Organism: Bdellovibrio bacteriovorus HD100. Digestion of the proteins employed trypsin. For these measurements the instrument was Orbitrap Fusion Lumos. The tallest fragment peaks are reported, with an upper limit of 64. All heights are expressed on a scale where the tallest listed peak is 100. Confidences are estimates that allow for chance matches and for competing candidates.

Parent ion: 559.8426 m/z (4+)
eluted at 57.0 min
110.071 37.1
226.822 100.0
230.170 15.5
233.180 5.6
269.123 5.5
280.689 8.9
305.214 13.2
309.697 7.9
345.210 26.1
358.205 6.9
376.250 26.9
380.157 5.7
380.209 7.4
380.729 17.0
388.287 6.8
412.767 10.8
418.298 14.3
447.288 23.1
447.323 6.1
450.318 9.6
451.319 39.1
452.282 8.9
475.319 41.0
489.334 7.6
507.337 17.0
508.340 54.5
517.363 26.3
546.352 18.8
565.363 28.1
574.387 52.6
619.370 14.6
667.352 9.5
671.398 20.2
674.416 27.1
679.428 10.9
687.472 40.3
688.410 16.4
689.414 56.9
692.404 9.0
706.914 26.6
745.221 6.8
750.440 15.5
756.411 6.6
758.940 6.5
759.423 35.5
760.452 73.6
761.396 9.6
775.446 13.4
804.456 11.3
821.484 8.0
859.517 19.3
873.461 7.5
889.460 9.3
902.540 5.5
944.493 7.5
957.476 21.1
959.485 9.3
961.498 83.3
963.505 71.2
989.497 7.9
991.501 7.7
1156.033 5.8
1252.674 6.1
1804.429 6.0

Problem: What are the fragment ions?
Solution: 451.319 [y1]; 679.428 [y3]; 671.398 [y6++]; 706.914 [y7++]; 775.446 [y8++]; 376.250 [b1]; 475.319 [b2]; 574.387 [b3]; 687.472 [b4]; 412.767 [b5++]; 447.323 [a2]; 619.370 [int. ADK[TMTpro]]; 110.071 [immonium H]; 305.214 [intact tag]

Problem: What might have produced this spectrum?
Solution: [TMTpro]-AVVIHADK[TMTpro]DDLK[TMTpro] (prob. 0.99)